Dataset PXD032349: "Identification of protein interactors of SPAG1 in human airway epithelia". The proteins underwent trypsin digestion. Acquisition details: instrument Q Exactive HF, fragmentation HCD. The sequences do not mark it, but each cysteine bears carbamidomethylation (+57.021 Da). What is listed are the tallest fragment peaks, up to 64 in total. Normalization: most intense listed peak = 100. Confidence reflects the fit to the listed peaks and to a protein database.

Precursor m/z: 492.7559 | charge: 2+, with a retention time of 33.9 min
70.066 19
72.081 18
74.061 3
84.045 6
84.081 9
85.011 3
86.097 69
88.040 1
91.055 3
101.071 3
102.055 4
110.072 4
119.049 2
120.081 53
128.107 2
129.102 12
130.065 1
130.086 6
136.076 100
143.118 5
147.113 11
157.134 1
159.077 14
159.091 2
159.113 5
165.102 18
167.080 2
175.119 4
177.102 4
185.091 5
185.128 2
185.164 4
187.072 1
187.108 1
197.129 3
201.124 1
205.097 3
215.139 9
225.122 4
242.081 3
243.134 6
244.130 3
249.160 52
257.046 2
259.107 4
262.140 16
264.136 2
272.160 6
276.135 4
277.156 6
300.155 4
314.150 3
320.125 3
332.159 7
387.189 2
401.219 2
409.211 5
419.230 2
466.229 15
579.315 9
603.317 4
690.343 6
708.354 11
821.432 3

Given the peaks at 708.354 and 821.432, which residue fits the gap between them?
A gap of 113.078 fits leucine or isoleucine (L/I), residue mass 113.084.

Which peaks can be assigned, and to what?
147.113 (y1+); 262.140 (y2+); 409.211 (y3+); 466.229 (y4+); 579.315 (y5+); 708.354 (y6+); 821.432 (y7+); 277.156 (b2+); 129.102 (y1-H2O+); 130.086 (y1-NH3+); 244.130 (y2-H2O+); 690.343 (y6-H2O+); 249.160 (a2+); 177.102 (internal GF-CO); 205.097 (internal GF); 215.139 (internal IE-CO); 225.122 (internal IE-H2O); 243.134 (internal IE); 300.155 (internal EIG); 320.125 (internal GFD); 84.045 (imm(E-H2O)); 84.081 (imm(K-NH3)); 86.097 (imm(L/I)); 88.040 (imm(D)); 102.055 (imm(E)); 120.081 (imm(F)); 136.076 (imm(Y))

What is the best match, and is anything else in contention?
  YIEIGFDK (prob. 99%)